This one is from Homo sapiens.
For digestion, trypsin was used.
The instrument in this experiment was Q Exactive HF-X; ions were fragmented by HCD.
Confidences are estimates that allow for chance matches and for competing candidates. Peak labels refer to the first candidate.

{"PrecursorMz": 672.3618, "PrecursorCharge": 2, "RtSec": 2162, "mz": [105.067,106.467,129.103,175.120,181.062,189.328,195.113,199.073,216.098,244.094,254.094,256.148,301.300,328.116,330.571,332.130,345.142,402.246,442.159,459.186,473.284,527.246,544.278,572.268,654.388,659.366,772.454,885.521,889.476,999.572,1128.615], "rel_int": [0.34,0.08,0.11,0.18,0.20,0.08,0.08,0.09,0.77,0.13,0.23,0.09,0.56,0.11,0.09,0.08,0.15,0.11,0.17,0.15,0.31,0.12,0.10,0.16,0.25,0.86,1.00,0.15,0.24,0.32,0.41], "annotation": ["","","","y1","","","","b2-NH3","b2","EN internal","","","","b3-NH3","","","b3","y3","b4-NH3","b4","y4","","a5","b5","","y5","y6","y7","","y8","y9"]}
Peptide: SQENIIWANLR
Confidence: confident, 99%
Other possibilities: -
Modifications: none; Formula: C59H94N18O18; Calculated monoisotopic mass: 1342.6993 Da; Mass error: +7.2 ppm; Explained intensity: 67%; Bond coverage: 8 of 10; Organism: Homo sapiens; Measured neutral mass: 1342.709 Da; Order not shown by the fragments: S1-Q2, N9-L10